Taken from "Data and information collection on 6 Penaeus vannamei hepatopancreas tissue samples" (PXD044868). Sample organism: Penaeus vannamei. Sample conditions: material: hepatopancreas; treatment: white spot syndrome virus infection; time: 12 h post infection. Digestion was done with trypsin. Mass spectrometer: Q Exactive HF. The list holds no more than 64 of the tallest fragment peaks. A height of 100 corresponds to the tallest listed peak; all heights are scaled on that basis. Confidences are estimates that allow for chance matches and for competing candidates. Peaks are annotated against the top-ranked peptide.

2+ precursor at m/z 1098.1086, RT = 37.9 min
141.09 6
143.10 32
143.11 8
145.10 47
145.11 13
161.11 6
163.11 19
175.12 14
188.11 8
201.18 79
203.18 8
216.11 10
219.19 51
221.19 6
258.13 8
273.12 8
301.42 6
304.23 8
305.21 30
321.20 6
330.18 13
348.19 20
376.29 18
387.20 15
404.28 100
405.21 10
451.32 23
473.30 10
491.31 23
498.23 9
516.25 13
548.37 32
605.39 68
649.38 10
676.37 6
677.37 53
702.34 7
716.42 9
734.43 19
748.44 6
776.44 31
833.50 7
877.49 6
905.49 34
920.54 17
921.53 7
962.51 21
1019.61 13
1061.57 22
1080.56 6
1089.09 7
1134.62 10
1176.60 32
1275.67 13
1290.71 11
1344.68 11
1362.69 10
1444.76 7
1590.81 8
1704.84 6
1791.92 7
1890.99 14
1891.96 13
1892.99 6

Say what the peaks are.
305.21	tag ion
376.29	a1
404.28	b1
451.32	y1
473.30	b2-H2O
491.31	b2
548.37	y2
605.39	y3
649.38	a4
677.37	b4
716.42	y4-H2O
734.43	y4
776.44	b5
833.50	y5
877.49	a6
905.49	b6
920.54	y6
962.51	b7
1019.61	y7
1061.57	b8
1089.09	parent-H2O++
1134.62	y8
1176.60	b9
1275.67	b10
1290.71	y10
1344.68	b11-H2O
1362.69	b11
1590.81	b13
1791.92	y15

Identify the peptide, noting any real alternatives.
[iTRAQ8plex]-VSGEVEGVDVSVEGPK[iTRAQ8plex] (prob. 99%)

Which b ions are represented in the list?
b1, b2, b4, b5, b6, b7, b8, b9, b10, b11 and b13.

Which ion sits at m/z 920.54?
m/z 920.54 = y6; the last 6 residues (SVEGPK), charge 1+.